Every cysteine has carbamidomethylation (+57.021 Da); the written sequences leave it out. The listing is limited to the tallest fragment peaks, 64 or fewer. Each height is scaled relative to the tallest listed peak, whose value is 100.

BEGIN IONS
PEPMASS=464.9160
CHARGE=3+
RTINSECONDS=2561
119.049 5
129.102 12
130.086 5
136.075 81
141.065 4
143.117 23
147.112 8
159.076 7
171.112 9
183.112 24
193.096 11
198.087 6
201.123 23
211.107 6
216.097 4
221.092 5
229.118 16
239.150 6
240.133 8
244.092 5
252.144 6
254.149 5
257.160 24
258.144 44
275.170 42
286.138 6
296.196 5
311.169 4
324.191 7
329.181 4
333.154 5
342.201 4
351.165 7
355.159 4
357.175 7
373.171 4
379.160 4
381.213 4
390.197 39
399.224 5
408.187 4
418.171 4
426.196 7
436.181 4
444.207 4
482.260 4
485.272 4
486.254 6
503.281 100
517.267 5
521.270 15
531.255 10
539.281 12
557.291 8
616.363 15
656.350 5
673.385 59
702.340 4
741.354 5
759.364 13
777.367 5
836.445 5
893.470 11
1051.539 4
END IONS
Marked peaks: 147.112: y1 | 275.170: y2 | 390.197: y3 | 503.281: y4 | 252.144: y4++ | 616.363: y5 | 673.385: y6 | 836.445: y7 | 893.470: y8 | 1051.539: y10 | 229.118: b2 | 342.201: b3 | 399.224: b4 | 557.291: b6 | 777.367: b8 | 129.102: y1-H2O | 130.086: y1-NH3 | 257.160: y2-H2O | 258.144: y2-NH3 | 373.171: y3-NH3 | 485.272: y4-H2O | 486.254: y4-NH3 | 517.267: y10-H2O++ | 211.107: b2-H2O | 324.191: b3-H2O | 381.213: b4-H2O | 482.260: b5-H2O | 539.281: b6-H2O | 702.340: b7-H2O | 759.364: b8-H2O | 201.123: a2 | 141.065: internal GT-H2O | 143.117: internal IG-CO | 159.076: internal GT | 171.112: internal IG | 193.096: internal GY-CO | 198.087: internal GTG-H2O | 216.097: internal GTG | 221.092: internal GY | 244.092: internal DQ | 329.181: internal IGTG | 357.175: internal LDQ | 379.160: internal GTGY | 136.075: imm Y
Peptide matches:
1) EVIGTGYGILDQK, probability 0.99
Mods: none
Formula: C62H101N15O21
Calculated mass: 1391.7296 Da
Error: -2.5 ppm
Share of listed intensity explained: 83%
Bond coverage: 11 of 12
From protein: Protein canopy homolog 3 (CNPY3, Q9BT09)
Neutral mass: 1391.726 Da
Order not shown by the fragments: E1-V2

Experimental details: The material is from Homo sapiens. Proteins were cut into peptides with trypsin. The technique used to fragment the peptides was HCD.